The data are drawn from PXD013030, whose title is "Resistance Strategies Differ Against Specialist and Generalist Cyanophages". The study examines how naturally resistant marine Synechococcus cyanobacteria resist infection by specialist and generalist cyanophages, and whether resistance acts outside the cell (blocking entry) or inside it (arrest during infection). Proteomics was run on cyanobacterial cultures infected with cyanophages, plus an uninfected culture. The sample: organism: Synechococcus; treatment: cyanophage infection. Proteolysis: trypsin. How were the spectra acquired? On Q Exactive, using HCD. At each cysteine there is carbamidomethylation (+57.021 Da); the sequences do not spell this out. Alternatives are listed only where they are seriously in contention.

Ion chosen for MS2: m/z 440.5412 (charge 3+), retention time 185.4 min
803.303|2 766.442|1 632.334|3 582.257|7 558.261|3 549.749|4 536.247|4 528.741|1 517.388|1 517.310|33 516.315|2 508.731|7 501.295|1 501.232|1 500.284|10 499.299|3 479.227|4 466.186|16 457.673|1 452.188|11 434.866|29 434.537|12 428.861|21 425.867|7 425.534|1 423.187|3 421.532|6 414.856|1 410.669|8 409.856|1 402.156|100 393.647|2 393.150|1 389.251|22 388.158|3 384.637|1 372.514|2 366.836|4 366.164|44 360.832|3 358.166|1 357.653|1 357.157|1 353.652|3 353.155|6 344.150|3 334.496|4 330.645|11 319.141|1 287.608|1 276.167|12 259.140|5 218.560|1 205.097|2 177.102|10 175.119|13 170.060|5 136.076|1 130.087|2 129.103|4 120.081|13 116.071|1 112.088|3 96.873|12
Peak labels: y4 = 517.310, parent-NH3+++ = 434.866, y3 = 389.251, imm. F = 120.081, y1 = 175.119, parent-H2O+++ = 434.537, y2 = 276.167, y4-NH3 = 500.284, a2 = 177.102, y10+++ = 421.532, y2-NH3 = 259.140, y8+++ = 334.496, y9-NH3++ = 549.749, y9++ = 558.261, y4-H2O = 499.299, imm. R-NH3 = 112.088, b2 = 205.097, b7 = 803.303, b3 = 319.141
Candidate peptides:
1. GFNAFIDQITR and a calcium ion in place of two protons (+37.947 Da), position not fixed by the fragments (confidence 90%)